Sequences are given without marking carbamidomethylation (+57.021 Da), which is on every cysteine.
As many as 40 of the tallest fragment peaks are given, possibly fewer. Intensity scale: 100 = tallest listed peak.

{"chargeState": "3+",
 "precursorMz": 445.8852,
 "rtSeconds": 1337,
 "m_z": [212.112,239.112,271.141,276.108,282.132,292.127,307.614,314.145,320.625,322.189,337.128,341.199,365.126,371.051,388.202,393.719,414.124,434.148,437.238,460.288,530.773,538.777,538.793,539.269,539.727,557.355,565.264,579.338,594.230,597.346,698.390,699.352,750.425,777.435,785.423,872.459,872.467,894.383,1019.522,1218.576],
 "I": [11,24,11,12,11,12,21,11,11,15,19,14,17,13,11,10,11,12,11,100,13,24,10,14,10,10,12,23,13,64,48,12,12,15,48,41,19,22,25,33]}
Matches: {"VCGFSSTHTALR": "99%"}
Modifications: only the fixed ones; Molecular formula: C56H90N18O18S; Calculated mass: 1334.6401 Da; Share of listed intensity explained: 56%; Protein match: DUF3052 domain-containing protein (CCNA_02657, A0A0H3CB58); Residues: 180-191; Organism: Caulobacter vibrioides; Precursor neutral mass: 1334.634 Da
Fragment annotation: 460.288 (y4), 597.346 (y5), 698.390 (y6), 785.423 (y7), 872.459 (y8), 1019.522 (y9), 538.777 (y10(2+)), 579.338 (y5-H2O), 1218.576 (y11-H2O), 239.112 (int(TH)), 292.127 (int(GFS)), 365.126 (int(CGF))

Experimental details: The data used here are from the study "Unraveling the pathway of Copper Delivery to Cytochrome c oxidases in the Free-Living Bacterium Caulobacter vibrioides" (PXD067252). The sample analysed here came from Caulobacter vibrioides NA1000. Sample conditions: strain: NA1000; material: whole cells. The proteins were cleaved with trypsin. Data acquired on timsTOF Pro.